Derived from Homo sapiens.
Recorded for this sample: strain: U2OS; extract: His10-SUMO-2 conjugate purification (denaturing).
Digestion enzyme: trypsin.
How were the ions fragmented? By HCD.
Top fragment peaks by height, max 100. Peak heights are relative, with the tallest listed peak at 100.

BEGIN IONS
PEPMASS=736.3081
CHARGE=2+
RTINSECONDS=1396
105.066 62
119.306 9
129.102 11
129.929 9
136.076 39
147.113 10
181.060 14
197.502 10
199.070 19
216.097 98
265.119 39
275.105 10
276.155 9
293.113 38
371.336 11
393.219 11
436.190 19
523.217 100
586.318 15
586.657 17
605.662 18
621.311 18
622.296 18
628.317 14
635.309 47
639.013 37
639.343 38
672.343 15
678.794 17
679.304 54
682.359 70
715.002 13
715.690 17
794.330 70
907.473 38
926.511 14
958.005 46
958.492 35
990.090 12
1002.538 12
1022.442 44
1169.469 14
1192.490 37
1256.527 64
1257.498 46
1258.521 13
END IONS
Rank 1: SQSM[Oxidation]DIDGVSC[Carbamidomethyl]EK, 99%
Modifications: oxidation on M4 and carbamidomethylation on C11
Chemical formula: C56H94N16O26S2
Monoisotopic mass: 1470.5967 Da
Source protein: Ubiquitin conjugation factor E4 B (UBE4B, O95155)
Location: 103-115
Species: Homo sapiens
Order not shown by the fragments: S1-Q2, D5-I6
Peak identities: 523.217 [y4]; 216.097 [b2]; 794.330 [y7]; 1256.527 [y11]; 679.304 [y6]; 1022.442 [y9]; 199.070 [b2-NH3]; 436.190 [y3]; 622.296 [y5]; 1169.469 [y10]; 129.102 [y1-H2O]; 147.113 [y1]; 276.155 [y2]